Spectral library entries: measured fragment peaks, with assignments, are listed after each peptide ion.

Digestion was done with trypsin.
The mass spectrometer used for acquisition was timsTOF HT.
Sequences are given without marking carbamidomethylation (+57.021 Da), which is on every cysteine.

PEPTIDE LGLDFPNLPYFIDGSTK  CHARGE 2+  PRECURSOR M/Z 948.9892
195.076	19	?
199.107	14	?
200.135	7	?
201.124	7	?
212.103	76	?
213.156	7	?
215.136	6	?
216.096	7	?
217.134	20	?
227.176	13	?
228.131	6	?
229.120	14	?
233.164	32	?
235.108	44	?
239.175	10	?
240.133	10	?
245.128	22	?
248.158	16	y2
261.121	7	?
261.159	20	?
263.104	11	?
270.143	6	?
273.157	21	?
284.194	30	b3
286.138	58	?
294.181	14	?
297.190	7	?
300.132	11	?
302.151	7	?
307.141	9	?
312.189	16	?
318.138	10	?
325.186	43	?
331.169	10	?
335.189	6	y3
340.257	8	?
341.163	10	?
342.144	23	?
353.219	14	?
358.211	11	?
359.169	100	?
376.183	17	?
381.211	7	b4-18
386.242	12	?
389.182	13	?
392.214	30	y4
399.167	8	?
399.224	95	b4
405.207	19	?
408.192	11	?
417.173	7	?
433.208	45	?
444.255	7	?
455.229	20	?
472.256	24	?
500.213	11	?
501.272	18	?
503.238	42	?
507.239	19	y5
518.223	8	?
518.298	27	a5
528.283	7	b5-18
546.293	18	b5
1027.509	9	y9
Assignment confidence: 0.99

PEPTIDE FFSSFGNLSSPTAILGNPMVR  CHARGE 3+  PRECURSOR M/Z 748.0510
86.096	5	imm L/I
199.107	4	internal PT
199.179	3	?
251.644	5	y4^2
252.135	14	internal PTA-18
267.149	54	a2
268.130	10	?
270.145	10	internal PTA
274.186	4	y2
285.155	5	internal GNL
291.639	4	?
295.144	22	b2
304.130	4	?
319.142	5	internal FGN
337.151	2	?
339.168	4	?
355.233	6	internal AILG
357.176	4	internal SPTA
364.167	4	b3-18
382.177	11	b3
383.228	9	internal PTAI
405.228	3	y3
406.175	4	internal SFGN
426.198	4	?
433.189	3	?
444.207	3	?
451.198	9	b4-18
469.209	5	b4
470.260	3	?
485.251	7	y4-17
496.313	2	internal PTAIL
502.280	34	y4
540.272	2	?
571.264	7	?
588.275	8	?
598.268	4	b5-18
606.287	5	?
616.322	22	y5
636.794	3	?
656.318	3	y6-17
672.816	2	?
673.344	100	y6
709.323	5	?
786.429	58	y7
787.340	6	b7
883.403	3	b8-17
899.512	14	y8
900.426	4	b8
952.423	3	?
970.547	5	y9
987.453	3	b9
1038.460	4	?
1056.476	9	b10-18
1074.486	3	b10
1150.639	2	y11-18
1168.649	21	y11
1227.572	3	?
1237.561	4	?
1254.574	11	b12-18
1255.678	3	y12
1273.584	2	?
1297.613	3	?
1308.591	3	?
1325.613	15	b13-18
Assignment confidence: 0.99